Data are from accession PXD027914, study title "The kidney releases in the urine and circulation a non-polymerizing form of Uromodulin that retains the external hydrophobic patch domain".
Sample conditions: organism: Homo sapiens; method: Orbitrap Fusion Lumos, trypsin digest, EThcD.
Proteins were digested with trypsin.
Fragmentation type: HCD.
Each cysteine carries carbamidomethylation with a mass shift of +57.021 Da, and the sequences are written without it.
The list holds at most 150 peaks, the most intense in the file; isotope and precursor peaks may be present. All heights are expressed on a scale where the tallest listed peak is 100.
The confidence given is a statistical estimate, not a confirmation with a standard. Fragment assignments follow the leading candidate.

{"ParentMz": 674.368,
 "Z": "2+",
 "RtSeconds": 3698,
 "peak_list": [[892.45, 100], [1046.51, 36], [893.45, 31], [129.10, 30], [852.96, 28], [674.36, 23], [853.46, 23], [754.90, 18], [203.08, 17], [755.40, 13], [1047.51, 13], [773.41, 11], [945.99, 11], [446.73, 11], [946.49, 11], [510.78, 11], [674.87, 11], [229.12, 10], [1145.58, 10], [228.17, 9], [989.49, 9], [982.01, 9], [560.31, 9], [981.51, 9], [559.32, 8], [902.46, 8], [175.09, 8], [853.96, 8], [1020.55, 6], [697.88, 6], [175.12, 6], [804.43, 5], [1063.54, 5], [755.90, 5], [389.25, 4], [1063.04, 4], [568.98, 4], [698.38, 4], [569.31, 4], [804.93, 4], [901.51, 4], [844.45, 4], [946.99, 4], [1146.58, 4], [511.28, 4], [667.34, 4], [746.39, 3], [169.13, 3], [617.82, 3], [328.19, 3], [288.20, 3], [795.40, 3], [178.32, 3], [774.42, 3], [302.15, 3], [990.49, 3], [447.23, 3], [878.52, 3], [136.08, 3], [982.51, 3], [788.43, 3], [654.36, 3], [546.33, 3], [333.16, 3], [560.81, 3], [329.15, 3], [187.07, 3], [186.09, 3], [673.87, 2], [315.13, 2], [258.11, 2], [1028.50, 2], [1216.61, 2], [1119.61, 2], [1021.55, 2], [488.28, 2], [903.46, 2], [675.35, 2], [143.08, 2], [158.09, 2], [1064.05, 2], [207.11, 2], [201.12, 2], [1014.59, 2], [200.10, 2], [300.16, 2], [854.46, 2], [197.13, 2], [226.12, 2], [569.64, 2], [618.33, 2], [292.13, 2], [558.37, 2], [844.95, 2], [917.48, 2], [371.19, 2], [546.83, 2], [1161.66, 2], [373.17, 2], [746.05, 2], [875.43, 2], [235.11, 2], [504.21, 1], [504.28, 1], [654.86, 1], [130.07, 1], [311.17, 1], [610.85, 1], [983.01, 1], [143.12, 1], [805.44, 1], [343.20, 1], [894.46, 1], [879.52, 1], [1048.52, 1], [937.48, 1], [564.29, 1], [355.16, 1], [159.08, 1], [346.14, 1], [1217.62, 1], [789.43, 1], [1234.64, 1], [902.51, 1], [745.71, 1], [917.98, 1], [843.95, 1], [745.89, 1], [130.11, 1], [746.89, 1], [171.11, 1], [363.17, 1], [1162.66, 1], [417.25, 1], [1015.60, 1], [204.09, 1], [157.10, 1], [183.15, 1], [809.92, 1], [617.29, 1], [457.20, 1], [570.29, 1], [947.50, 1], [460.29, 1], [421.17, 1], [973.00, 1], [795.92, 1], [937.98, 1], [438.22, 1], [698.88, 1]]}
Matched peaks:
| m/z | ion |
|---|---|
| 175.12 | y1 |
| 389.25 | y3 |
| 504.28 | y4 |
| 667.34 | y5 |
| 795.40 | y6 |
| 892.45 | y7 |
| 446.73 | y7 2+ |
| 1020.55 | y8 |
| 510.78 | y8 2+ |
| 1119.61 | y9 |
| 560.31 | y9 2+ |
| 1234.64 | y10 |
| 617.82 | y10 2+ |
| 229.12 | b2 |
| 328.19 | b3 |
| 844.45 | b7 |
| 158.09 | y1-NH3 |
| 875.43 | y7-NH3 |
| 438.22 | y7-NH3 2+ |
| 201.12 | a2 |
| 674.36 | precursor 2+ |
| 343.20 | int. DVK |
| 504.21 | int. PQYD |
| 617.29 | int. PQYDI |
| 136.08 | imm(Y) |
| 447.23 | y7 2+ isotope |
| 511.28 | y8 2+ isotope |
| 560.81 | y9 2+ isotope |
| 618.33 | y10 2+ isotope |
| 674.87 | precursor 2+ isotope |
| 893.45 | y7 isotope |
| 894.46 | y7 2nd isotope |
| 1021.55 | y8 isotope |
Likeliest peptide: IDVKPQYDITR
Probability correct: 0.99
Modifications: none
Chemical formula: C60H98N16O19
Calculated mass: 1346.7194 Da
Explained intensity: 36%
Peptide ends: one end was not made by the enzyme
Residues whose order the peaks leave open: I9-T10